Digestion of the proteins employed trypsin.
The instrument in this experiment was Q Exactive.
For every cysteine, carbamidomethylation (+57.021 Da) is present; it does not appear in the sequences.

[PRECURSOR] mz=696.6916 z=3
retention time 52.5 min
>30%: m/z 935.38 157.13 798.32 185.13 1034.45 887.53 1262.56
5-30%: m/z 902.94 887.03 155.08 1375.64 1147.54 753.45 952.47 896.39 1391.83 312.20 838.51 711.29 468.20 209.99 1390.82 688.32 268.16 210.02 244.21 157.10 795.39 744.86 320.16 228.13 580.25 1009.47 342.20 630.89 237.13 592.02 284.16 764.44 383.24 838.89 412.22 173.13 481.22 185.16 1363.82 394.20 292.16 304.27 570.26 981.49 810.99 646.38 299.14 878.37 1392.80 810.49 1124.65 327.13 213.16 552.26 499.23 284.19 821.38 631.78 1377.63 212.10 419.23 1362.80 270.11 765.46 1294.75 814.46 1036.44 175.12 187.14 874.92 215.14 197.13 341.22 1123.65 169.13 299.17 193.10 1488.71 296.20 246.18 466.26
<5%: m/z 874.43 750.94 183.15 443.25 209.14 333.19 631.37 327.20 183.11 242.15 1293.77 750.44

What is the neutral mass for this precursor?
2087.053 Da, calculated as (m/z − 1.00728) × 3.

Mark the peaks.
175.12  y1 +R
333.19  y3 +TG
580.25  y5 +SC
711.29  y6 +M
798.32  y7 +S
935.38  y8 +H
468.20  y8(2+)
1034.45  y9 +V
1147.54  y10 +L
1262.56  y11 +D
631.78  y11(2+)
1375.64  y12 +L
688.32  y12(2+)
1488.71  y13 +L
744.86  y13(2+)
795.39  y14(2+) +T
874.43  y16(2+) +AS
902.94  y17(2+) +G
952.47  y18(2+) +V
185.13  b2 +AI
284.19  b3 +V
341.22  b4 +G
157.13  a2
157.10  int VG
185.16  int IV-28
187.14  int TL-28
197.13  int TL-18
209.14  int VH-28
213.16  int IV
215.14  int TL
228.13  int VGA
237.13  int VH
342.20  int LLD
443.25  int TLLD

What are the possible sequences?
AIVGASTLLDLVHSMSCTGR 99%